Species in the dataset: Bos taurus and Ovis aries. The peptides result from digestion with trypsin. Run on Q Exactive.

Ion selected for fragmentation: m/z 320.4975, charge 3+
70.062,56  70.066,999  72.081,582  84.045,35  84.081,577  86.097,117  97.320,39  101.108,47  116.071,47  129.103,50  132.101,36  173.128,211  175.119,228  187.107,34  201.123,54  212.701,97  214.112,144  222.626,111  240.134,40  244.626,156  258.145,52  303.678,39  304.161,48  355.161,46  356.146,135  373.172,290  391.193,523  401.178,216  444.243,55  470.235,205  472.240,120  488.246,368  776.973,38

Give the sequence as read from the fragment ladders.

For the precursor at m/z 320.4975 in charge state 3+, the neutral mass is 958.471 Da.

From the C-terminus, the y series, with water plus one proton (19.018) as its origin:
y1 175.119: +156.101 = R
y2 304.161: +129.042 = E
y3 391.193: +87.032 = S
y4 488.246: +97.053 = P
From the end of the y ladder to the whole peptide (MH+): 471.23 = a gap of unknown composition

b series, read from the N-terminus, starting from a proton (1.007):
b2 258.145: +257.138 = a gap (could be E + K, or R + T, in either order)
b3 373.172: +115.027 = D
b4 472.240: +99.068 = V

Reading, N- to C-terminus: {257.138}DVPSER (unresolved stretches are given as masses).

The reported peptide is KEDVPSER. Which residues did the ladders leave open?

KE accounts for the 257.138 gap (calc. 257.138).
The peptide's calculated mass is 958.472 Da.

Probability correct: 99%
Fragment matches: {"imm(P)": 70.066, "imm(V)": 72.081, "imm(E-H2O)": 84.045, "imm(K-NH3)": 84.081, "a1": 101.108, "y1": 175.119, "b2-H2O": 240.134, "y4(2+)": 244.626, "b2": 258.145, "y2": 304.161, "b3-H2O": 355.161, "b3-NH3": 356.146, "b3": 373.172, "y3": 391.193, "a4": 444.243, "y4-H2O": 470.235, "b4": 472.240, "y4": 488.246}